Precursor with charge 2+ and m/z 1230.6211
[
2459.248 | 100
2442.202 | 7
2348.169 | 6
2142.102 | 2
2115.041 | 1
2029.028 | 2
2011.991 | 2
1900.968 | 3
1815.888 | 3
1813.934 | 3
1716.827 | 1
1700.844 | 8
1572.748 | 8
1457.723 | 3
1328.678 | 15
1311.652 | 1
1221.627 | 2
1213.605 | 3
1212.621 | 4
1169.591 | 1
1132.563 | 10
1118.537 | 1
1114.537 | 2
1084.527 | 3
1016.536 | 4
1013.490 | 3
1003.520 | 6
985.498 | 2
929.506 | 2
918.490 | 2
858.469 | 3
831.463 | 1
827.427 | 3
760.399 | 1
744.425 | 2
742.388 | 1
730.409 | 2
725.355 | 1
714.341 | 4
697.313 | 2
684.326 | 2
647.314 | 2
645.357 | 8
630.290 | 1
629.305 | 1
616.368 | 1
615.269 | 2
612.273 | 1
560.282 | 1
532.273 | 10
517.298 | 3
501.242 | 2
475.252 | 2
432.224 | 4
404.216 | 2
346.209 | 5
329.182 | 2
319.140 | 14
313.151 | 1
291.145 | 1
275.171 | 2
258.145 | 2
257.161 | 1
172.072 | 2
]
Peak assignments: none made
Peptide: unknown
Precursor neutral mass: 2459.228 Da

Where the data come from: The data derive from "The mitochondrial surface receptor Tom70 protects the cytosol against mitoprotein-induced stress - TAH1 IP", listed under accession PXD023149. The sample originates from Saccharomyces cerevisiae. Recorded for this sample: material: cell lysate; extract: GFP-Trap immunoprecipitate. Digestion of the proteins employed trypsin. The peptides were measured on Q Exactive HF. Fragment peaks have been charge-reduced to 1+ wherever their charge could be determined.